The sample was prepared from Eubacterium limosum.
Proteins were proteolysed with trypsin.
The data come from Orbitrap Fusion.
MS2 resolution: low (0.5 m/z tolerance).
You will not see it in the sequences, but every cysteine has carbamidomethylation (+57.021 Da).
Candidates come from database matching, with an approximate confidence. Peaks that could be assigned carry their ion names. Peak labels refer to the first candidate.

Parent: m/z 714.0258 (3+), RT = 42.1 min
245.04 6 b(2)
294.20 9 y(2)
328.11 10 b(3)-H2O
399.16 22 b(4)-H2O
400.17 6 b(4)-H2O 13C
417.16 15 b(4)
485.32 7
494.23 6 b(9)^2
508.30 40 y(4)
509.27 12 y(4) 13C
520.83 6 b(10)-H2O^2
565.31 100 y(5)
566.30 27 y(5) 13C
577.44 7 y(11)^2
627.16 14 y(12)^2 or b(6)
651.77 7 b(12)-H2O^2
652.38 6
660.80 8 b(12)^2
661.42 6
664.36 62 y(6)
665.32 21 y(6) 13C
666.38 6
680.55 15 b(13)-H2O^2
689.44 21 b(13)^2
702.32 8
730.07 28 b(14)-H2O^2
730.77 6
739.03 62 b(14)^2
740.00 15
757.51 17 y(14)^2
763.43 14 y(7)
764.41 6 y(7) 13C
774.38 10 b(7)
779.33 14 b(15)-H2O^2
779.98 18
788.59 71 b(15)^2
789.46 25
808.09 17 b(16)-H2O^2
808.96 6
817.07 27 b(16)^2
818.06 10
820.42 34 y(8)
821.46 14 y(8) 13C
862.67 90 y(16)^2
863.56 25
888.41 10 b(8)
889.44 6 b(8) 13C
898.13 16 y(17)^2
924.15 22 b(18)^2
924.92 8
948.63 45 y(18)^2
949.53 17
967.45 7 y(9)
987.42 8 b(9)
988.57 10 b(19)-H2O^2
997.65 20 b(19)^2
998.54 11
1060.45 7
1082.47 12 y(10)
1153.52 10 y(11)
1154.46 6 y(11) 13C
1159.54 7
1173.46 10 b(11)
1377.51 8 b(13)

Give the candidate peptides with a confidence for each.
DETAPIFNVADFGVVGDVFK (prob. 99%)